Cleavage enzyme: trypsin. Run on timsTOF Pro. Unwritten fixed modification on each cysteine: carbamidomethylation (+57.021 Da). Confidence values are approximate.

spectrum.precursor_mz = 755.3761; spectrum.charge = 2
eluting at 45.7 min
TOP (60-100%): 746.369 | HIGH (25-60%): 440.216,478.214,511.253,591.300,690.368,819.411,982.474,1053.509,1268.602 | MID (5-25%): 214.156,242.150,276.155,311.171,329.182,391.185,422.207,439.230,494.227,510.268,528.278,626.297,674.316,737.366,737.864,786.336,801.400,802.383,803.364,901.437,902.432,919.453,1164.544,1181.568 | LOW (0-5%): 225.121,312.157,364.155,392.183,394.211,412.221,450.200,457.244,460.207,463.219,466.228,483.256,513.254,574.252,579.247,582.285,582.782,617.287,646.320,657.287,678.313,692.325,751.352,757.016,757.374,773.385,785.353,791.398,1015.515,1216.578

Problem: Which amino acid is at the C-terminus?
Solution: K (lysine).

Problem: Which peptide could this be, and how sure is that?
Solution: QLSQAYEVLSDEK
Posterior probability: 0.99

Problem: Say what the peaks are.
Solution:
y2	276.16
y3	391.19
y4	478.21
y5	591.30
y6	690.37
y7	819.41
y8	982.47
y9	1053.51
y10	1181.57
y11	1268.60
b2	242.15
b3	329.18
b4	457.24
b5	528.28
b8	919.45
y4-H2O	460.21
y7-H2O	801.40
y10-NH3	1164.54
y10-H2O²⁺	582.29
y11-NH3²⁺	626.30
b2-NH3	225.12
b3-H2O	311.17
b3-NH3	312.16
b4-H2O	439.23
b4-NH3	440.22
b5-H2O	510.27
b5-NH3	511.25
b6-NH3	674.32
b7-NH3	803.36
b8-H2O	901.44
b8-NH3	902.43
b9-NH3	1015.52
b11-H2O	1216.58
a2	214.16
parent-H2O²⁺	746.37
internal YEV	392.18
internal SQAY	450.20
internal AYEV	463.22
y10-H2O²⁺ 13C	582.78

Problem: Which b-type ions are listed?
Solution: b2, b3, b4, b5 and b8.

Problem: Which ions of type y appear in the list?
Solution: y2, y3, y4, y5, y6, y7, y8, y9, y10 and y11.

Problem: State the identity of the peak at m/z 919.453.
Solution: The ion at m/z 919.453 is b8, corresponding to the first 8 residues (QLSQAYEV), charge 1+.

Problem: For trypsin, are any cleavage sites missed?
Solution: There are none.